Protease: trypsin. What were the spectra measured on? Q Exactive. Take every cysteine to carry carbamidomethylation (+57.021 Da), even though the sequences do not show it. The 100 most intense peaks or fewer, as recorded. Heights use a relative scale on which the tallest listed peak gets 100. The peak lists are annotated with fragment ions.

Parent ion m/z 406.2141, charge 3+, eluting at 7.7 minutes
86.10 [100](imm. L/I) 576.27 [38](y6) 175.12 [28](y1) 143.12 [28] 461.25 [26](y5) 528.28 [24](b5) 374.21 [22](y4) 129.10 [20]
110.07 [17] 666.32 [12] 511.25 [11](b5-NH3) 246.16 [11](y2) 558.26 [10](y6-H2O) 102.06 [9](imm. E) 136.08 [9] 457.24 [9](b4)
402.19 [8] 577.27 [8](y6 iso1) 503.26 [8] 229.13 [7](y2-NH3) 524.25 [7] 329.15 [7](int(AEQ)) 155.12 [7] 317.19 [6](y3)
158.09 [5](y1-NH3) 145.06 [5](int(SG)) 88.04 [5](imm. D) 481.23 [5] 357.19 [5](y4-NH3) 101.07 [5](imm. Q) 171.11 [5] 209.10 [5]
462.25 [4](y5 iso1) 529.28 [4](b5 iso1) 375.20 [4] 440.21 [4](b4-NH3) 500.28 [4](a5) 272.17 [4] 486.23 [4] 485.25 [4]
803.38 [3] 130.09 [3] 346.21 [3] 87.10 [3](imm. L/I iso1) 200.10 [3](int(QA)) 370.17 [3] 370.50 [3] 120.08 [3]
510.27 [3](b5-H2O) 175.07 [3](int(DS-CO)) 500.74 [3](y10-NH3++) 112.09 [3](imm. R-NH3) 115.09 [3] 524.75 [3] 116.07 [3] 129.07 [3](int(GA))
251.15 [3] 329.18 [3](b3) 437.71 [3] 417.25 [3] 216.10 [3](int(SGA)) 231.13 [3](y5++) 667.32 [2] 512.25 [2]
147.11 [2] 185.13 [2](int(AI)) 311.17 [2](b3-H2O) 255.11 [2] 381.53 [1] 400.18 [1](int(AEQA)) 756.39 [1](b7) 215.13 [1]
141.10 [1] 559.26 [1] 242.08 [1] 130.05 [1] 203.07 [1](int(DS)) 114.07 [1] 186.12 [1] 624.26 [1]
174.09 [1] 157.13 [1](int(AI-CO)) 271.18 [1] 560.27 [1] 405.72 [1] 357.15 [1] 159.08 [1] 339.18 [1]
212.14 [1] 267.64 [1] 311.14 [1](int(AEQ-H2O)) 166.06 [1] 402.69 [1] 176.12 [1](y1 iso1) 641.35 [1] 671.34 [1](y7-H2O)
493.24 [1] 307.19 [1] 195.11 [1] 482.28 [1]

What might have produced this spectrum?
KAEQAIDSGAAR
ID confidence: 99%

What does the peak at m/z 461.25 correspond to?
The ion observed at m/z 461.25 is y5. It represents the last 5 residues (SGAAR), charge 1+.